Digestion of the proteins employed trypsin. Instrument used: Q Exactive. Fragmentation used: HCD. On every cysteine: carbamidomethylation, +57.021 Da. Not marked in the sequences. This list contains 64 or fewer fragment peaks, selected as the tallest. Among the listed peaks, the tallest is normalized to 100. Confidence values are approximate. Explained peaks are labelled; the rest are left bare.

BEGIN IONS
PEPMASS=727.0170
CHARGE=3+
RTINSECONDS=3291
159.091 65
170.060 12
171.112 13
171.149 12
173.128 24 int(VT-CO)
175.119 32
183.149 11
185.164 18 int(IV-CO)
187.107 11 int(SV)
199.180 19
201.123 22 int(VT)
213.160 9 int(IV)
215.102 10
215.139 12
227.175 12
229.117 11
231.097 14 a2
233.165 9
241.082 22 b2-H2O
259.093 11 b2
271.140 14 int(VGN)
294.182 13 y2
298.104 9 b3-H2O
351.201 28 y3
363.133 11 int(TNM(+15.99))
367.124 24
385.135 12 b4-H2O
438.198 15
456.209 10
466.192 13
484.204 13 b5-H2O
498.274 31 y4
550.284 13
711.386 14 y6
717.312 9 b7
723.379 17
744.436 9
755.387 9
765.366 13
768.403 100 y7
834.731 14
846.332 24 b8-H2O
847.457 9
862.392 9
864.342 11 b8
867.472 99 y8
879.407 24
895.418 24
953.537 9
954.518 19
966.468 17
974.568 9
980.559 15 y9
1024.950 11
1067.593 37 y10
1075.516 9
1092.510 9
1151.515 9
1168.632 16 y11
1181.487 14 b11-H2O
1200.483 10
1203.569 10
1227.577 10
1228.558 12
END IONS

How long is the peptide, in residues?
It contains 20 residues.

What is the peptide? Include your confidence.
EEGSVTNM(+15.99)FTSIVGNVFGFK
Conf.: 0.99

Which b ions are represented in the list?
b2, b7 and b8.

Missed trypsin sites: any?
Zero missed sites.

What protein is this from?
Ribulose bisphosphate carboxylase large chain (rbcL, Q3C1J4, Nicotiana sylvestris), residues 109 to 128; it is shared, with other genes numbering 1.

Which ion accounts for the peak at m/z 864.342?
The ion b8 accounts for m/z 864.342: the first 8 residues (EEGSVTNM), charge 1+.